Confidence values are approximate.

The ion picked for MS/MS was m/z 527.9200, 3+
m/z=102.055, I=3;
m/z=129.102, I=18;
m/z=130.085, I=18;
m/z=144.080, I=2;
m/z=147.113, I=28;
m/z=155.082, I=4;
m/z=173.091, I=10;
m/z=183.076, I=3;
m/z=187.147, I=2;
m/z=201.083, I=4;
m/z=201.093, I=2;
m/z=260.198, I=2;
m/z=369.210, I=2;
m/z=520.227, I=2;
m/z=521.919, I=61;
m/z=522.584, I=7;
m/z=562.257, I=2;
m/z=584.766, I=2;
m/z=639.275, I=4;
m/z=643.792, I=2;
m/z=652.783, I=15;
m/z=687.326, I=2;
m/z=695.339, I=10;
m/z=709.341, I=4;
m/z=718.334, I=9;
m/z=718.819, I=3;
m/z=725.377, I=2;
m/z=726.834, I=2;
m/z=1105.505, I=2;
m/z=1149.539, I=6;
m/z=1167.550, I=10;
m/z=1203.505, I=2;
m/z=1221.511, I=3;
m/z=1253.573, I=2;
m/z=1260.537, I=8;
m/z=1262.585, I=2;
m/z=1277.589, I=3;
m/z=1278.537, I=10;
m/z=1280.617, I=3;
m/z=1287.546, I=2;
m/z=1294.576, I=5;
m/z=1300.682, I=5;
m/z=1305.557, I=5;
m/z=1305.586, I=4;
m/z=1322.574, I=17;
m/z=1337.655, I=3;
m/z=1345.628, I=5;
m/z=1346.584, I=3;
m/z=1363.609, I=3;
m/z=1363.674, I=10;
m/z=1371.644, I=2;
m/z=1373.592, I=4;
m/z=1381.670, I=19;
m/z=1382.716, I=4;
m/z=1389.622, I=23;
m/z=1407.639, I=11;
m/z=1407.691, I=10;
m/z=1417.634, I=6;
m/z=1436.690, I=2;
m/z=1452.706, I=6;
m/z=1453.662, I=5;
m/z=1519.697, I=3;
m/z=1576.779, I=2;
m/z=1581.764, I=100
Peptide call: unidentified

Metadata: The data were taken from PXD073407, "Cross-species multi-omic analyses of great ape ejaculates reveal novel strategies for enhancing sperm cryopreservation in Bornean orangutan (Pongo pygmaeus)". Species in the dataset: Pan troglodytes and Pongo pygmaeus. Conditions of this sample: material: seminal plasma. For digestion, trypsin was used. MS used: Orbitrap Fusion.